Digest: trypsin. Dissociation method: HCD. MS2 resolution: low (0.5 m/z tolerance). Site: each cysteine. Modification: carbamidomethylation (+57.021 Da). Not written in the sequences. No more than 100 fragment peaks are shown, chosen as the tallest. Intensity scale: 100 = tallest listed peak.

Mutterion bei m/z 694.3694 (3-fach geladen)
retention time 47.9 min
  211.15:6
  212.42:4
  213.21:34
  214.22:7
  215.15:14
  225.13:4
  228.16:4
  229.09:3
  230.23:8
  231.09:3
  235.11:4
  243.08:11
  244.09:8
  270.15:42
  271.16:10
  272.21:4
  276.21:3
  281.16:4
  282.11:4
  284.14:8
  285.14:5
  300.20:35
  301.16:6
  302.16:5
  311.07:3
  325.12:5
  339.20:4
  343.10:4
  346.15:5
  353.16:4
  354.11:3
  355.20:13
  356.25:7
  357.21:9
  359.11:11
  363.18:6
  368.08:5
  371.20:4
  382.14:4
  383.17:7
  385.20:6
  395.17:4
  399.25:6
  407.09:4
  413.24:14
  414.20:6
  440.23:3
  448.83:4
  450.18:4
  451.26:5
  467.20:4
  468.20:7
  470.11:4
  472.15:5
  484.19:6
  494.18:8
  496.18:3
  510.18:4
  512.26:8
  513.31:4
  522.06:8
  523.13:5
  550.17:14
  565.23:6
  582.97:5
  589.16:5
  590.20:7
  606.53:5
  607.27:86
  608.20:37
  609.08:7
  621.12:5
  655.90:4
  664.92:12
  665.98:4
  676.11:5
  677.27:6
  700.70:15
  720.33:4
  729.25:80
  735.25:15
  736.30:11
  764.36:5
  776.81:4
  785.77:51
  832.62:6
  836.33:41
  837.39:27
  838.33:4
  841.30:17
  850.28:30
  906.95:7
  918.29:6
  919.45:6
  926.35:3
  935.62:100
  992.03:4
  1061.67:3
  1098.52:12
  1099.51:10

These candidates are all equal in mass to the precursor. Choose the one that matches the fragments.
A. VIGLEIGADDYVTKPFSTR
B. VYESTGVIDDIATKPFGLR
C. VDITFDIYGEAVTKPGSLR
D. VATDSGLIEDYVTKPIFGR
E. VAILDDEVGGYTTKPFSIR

A. The number of matched b and y ions is 21 for A, 3 for B, 2 for C, 3 for D and 4 for E.

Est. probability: 99%
Peak labels: 213.21 is b2 | 270.15 is b3 | 276.21 is y2 | 355.20 is a4 | 363.18 is y3 | 383.17 is b4 | 510.18 is y4 | 512.26 is b5 | 513.31 is b5 M+1 | 550.17 is y9++ | 607.27 is y5 | 608.20 is y5 M+1 | 664.92 is y11++ or b13-H2O++ | 700.70 is y12++ | 729.25 is y13++ | 735.25 is y6 | 785.77 is y14++ | 836.33 is y7 | 837.39 is y7 M+1 | 850.28 is y15++ | 935.62 is y8 | 1098.52 is y9 | 1099.51 is y9 M+1